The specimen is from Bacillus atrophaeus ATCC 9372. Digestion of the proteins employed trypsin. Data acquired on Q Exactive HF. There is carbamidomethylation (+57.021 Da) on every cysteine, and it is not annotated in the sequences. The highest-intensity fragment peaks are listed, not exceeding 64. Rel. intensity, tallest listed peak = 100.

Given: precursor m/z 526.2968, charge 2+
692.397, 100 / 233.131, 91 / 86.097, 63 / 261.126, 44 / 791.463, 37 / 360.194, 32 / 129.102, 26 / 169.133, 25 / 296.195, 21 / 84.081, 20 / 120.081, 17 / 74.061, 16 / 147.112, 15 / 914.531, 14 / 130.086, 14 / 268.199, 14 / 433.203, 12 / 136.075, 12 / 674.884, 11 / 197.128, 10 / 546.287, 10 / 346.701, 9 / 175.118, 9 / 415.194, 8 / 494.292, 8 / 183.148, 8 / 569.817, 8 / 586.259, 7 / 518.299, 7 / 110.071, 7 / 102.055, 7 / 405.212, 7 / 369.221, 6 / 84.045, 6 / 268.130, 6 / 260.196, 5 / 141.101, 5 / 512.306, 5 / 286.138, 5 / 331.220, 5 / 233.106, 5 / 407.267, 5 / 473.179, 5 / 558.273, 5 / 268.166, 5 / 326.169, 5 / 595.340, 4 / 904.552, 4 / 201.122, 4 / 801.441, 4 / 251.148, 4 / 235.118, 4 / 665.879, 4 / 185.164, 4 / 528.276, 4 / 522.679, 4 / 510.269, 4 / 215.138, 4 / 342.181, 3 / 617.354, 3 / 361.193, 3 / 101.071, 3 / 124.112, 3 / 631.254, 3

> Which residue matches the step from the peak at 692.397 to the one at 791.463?
Difference 99.066, in line with valine (V) (residue mass 99.068).

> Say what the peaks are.
y1 +K at 147.112; y2 +L at 260.196; y3 +F at 407.267; y5 +ST at 595.340; y6 +P at 692.397; y6++ at 346.701; y7 +V at 791.463; y8 +I at 904.552; b2 +M[+15.9949]I at 261.126; b3 +V at 360.194; y1-H2O at 129.102; y1-NH3 at 130.086; b2-CH4SO at 197.128; b3-CH4SO at 296.195; b3-H2O at 342.181; a2 at 233.131; precursor-CH4SO++ at 494.292; PST-H2O internal at 268.130; PST internal at 286.138; PSTFL internal at 546.287; imm T at 74.061; imm K-NH3 at 84.081; imm L/I at 86.097; imm F at 120.081

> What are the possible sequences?
M[+15.9949]IVPSTFLK (very strong)